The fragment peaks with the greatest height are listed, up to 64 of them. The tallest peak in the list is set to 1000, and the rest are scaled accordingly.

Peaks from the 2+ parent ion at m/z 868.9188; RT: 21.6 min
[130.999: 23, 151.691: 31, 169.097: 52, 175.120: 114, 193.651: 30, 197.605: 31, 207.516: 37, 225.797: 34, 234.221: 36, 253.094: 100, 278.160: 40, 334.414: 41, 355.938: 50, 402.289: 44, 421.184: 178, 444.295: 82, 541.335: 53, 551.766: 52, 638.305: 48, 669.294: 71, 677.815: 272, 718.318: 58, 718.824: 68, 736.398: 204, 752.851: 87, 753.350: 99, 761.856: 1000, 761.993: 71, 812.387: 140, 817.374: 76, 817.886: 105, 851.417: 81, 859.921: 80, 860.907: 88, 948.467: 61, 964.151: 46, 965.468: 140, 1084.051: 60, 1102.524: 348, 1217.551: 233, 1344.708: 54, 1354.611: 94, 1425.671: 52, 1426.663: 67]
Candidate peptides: {"ITPAHDHNDYEVGIR": "highly likely, 90%"}
Modified residues: none
Formula: C75H113N23O25
Monoisotopic mass: 1735.8278 Da
Precursor error: -2.7 ppm
Intensity explained: 75%
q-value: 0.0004
Measured neutral mass: 1735.823 Da
Stretches of unproven order: Y10-E11, V12-I14
Marked peaks:
169.097,internal PA
175.120,y1
253.094,internal HD
421.184,internal PAHD
444.295,y4
551.766,y9++
669.294,y11-NH3++
677.815,y11++
736.398,y6
752.851,y13-H2O++
753.350,y13-NH3++
761.856,y13++
812.387,y14++
851.417,y7
859.921,prec-H2O++
965.468,y8
1102.524,y9
1217.551,y10
1354.611,y11
1425.671,y12
1426.663,y12 13C

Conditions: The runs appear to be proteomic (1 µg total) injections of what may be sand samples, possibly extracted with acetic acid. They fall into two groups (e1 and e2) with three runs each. The digestion used trypsin. Spectra were acquired by HCD fragmentation.